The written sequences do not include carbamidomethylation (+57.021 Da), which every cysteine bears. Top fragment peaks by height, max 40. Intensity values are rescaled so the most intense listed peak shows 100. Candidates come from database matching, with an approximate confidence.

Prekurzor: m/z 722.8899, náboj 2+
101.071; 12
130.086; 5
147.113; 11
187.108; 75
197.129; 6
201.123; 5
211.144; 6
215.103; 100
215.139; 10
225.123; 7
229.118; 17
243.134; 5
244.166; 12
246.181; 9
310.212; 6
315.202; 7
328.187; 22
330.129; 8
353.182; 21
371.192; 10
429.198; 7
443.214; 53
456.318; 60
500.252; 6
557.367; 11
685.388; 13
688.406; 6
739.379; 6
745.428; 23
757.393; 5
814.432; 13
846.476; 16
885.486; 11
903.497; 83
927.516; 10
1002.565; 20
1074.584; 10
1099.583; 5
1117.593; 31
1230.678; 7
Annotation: 130.086 = y1-NH3; 147.113 = y1; 187.108 = a2; 201.123 = int(ID-CO); 211.144 = int(PL); 215.103 = b2; 229.118 = int(ID); 246.181 = y2; 310.212 = int(PLV); 328.187 = b3; 443.214 = b4; 456.318 = y4; 557.367 = y5; 688.406 = y6; 745.428 = y7; 846.476 = y8; 885.486 = y9-H2O; 903.497 = y9; 1002.565 = y10; 1099.583 = y11-H2O; 1117.593 = y11; 1230.678 = y12
Sequences that fit:
  DVIDVGTGMTPLVK (prob. 99%)
Modifications: none
Formula: C63H109N15O21S
Mass error: +0.6 ppm
Explained intensity: 78%
Backbone bonds with an ion: 11 of 13
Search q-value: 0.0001
Protein match: Threonine synthase (thrC, P73711)
Protein's organism: Synechocystis sp.

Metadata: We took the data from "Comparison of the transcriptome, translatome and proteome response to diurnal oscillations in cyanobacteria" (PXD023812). This sample is of Synechocystis sp. PCC 6803 substr. GT-I origin. Conditions of this sample: strain: PCC 6803 substrain GT-I; material: cells; medium: BG-11; setting: turbidostat photobioreactor, artificial day-night light regime, 7% CO2. Digestion enzyme: trypsin. The instrument in this experiment was Q Exactive HF; ions were fragmented by HCD.